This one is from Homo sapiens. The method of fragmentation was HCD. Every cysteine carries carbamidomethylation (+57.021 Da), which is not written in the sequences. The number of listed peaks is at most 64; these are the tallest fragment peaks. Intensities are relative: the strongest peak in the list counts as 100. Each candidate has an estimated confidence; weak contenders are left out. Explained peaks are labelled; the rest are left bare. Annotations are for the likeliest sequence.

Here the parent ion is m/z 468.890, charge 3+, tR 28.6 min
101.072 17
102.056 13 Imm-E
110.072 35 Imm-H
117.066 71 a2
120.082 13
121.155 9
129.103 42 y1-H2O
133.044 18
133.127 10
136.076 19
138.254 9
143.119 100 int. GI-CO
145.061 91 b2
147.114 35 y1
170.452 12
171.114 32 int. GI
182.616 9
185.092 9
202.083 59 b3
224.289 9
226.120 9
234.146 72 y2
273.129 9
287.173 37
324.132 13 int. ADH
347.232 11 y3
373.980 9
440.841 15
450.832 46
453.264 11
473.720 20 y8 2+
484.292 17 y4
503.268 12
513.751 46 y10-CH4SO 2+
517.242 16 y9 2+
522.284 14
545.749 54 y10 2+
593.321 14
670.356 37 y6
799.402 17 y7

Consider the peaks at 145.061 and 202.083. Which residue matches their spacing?
The spacing comes out at 57.022. That corresponds to glycine (G), residue mass 57.021.

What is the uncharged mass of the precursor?
A neutral mass of 1403.648 Da follows from (m/z − 1.00728) × 3.

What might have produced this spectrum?
SGGIGSM[+15.9949]EADHISK
Certainty: 99%

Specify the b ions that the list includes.
b2 and b3.

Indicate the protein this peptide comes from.
Phosphoribosylformylglycinamidine synthase (PFAS, O15067), residues 427 to 440.